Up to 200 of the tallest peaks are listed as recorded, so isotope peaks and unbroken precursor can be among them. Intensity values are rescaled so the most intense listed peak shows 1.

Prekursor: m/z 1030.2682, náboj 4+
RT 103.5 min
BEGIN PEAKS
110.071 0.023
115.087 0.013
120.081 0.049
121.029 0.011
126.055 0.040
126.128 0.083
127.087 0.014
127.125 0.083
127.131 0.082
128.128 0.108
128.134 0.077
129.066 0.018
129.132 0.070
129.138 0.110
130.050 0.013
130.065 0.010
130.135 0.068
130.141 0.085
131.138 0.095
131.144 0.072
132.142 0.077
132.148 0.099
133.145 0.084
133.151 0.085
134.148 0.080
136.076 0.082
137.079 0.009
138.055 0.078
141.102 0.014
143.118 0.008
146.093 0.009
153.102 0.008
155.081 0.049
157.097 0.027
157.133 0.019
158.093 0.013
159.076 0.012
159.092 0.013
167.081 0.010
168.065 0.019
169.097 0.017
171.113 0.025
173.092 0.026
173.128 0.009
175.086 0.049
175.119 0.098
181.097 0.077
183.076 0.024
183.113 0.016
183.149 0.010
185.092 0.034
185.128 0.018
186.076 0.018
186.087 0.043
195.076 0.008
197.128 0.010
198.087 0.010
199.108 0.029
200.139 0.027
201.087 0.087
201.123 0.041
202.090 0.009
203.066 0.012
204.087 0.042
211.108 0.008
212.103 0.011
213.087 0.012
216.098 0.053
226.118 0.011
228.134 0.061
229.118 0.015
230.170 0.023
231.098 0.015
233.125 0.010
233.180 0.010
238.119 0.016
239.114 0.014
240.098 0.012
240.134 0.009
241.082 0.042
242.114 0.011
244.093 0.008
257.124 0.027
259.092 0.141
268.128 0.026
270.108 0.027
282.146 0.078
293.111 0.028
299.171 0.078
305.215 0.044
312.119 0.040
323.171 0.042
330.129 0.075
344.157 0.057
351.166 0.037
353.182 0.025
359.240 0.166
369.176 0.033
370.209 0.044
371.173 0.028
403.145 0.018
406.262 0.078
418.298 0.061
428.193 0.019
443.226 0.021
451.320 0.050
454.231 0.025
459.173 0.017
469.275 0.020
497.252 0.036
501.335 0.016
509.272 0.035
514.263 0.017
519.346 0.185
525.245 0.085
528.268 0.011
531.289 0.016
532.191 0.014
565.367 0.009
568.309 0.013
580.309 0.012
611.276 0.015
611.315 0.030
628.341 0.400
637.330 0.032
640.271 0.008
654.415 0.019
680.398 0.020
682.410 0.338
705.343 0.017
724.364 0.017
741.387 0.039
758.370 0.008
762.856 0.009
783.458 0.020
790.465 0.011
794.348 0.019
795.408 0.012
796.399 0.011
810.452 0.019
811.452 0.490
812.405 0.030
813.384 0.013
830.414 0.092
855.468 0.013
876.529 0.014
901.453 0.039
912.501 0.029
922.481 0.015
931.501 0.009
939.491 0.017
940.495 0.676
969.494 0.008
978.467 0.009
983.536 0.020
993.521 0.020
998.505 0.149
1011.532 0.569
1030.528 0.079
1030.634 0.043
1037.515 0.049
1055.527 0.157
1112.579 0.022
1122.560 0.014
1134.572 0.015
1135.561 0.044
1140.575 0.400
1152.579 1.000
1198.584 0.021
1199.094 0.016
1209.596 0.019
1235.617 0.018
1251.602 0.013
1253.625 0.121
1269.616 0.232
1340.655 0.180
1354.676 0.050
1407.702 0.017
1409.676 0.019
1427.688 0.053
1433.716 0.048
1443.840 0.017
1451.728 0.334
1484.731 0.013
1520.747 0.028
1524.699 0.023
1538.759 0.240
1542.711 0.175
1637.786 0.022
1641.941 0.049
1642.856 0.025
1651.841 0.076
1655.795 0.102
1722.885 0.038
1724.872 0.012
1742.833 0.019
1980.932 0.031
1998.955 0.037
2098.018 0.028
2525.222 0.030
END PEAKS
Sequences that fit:
1. (+304.21)-TLYEEAEEASDISQQVANLAISPTTPGPAW(+15.99)PGDALR, 90%
Mods: a TMTpro tag on the N-terminus and oxidation on W30 | Matched intensity: 86% | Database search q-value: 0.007 | Protein's organism: Rattus norvegicus | Precursor neutral mass: 4117.044 Da | Order taken from the database: A17-L19, G32-D33, A34-L35
Fragment matches:
y(1): 175.119
y(3): 359.240
y(5): 531.289
y(6): 628.341
y(7): 830.414
y(8): 901.453
y(9): 998.505
y(10): 1055.527
y(10)++: 528.268
y(11): 1152.579
y(12): 1253.625
y(13): 1354.676
y(14): 1451.728
y(15): 1538.759
y(16): 1651.841
y(17): 1722.885
b(1): 406.262
b(2): 519.346
b(3): 682.410
b(4): 811.452
b(5): 940.495
b(6): 1011.532
b(7): 1140.575
b(8): 1269.616
b(9): 1340.655
b(10): 1427.688
b(11): 1542.711
b(12): 1655.795
b(13): 1742.833
b(15): 1998.955
b(16): 2098.018
y(1)-NH3: 158.093
y(5)-NH3: 514.263
y(6)-NH3: 611.315
y(7)-H2O: 812.405
y(7)-NH3: 813.384
y(10)-H2O: 1037.515
y(11)-H2O: 1134.572
y(11)-NH3: 1135.561
y(12)-H2O: 1235.617
y(14)-H2O: 1433.716
y(15)-H2O: 1520.747
b(2)-H2O: 501.335
b(5)-H2O: 922.481
b(6)-H2O: 993.521
b(7)-H2O: 1122.560
b(8)-H2O: 1251.602
b(10)-H2O: 1409.676
b(11)-H2O: 1524.699
b(12)-H2O: 1637.786
b(15)-H2O: 1980.932
a(3): 654.415
a(4): 783.458
a(5): 912.501
a(6): 983.536
a(7): 1112.579
internal PG-CO: 127.087
internal PA-CO: 141.102
internal VA-CO: 143.118
internal PG: 155.081
internal SP-CO: 157.097
internal LA-CO: 157.133
internal AS: 159.076
internal SP-H2O: 167.081
internal PA: 169.097
internal VA: 171.113
internal EA-CO: 173.092
internal IS-CO: 173.128
internal PT-H2O: 181.097
internal EA-H2O: 183.076
internal IS-H2O: 183.113
internal SP: 185.092
internal LA: 185.128
internal AN: 186.087
internal SQ-H2O: 198.087
internal PT: 199.108
internal QV-CO: 200.139
internal EA: 201.087
internal IS: 201.123
internal SD: 203.066
internal SQ: 216.098
internal GPA: 226.118
internal QV: 228.134
internal DI: 229.118
internal EE-CO: 231.098
internal EE-H2O: 241.082
internal GDA: 244.093
internal QQ: 257.124
internal EE: 259.092
internal PGD: 270.108
internal YE: 293.111
internal QVA: 299.171
internal EEA-H2O: 312.119
internal PGPA: 323.171
internal EEA: 330.129
internal SQQ: 344.157
internal TPGP: 353.182
internal ANLA: 370.209
internal PAW(+15.99): 371.173
internal EASD: 403.145
internal GPAW(+15.99): 428.193
internal SQQV: 443.226
internal PTTPG: 454.231
internal EEAE: 459.173
internal PGPAW(+15.99): 525.245
internal PAW(+15.99)PGD: 640.271
imm(Y): 136.076
imm(W): 159.092
intact tag: 305.215
tag reporter: 126.128
tag reporter: 127.125
tag reporter: 127.131
tag reporter: 128.128
tag reporter: 128.134
tag reporter: 129.132
tag reporter: 129.138
tag reporter: 130.135
tag reporter: 130.141
tag reporter: 131.138
tag reporter: 131.144
tag reporter: 132.142
tag reporter: 132.148
tag reporter: 133.145
tag reporter: 133.151
tag reporter: 134.148
imm(Y) isotope: 137.079
internal EA isotope: 202.090

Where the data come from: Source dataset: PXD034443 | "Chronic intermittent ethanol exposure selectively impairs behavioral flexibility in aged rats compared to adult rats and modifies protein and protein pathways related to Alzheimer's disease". The specimen is from Rattus norvegicus. Sample details: material: hippocampus; time: young adult (8 weeks old at start); tmt mix: ethanol gavage and water gavage rats; fraction: 20. Proteolysis: trypsin. Data were collected on Q Exactive HF.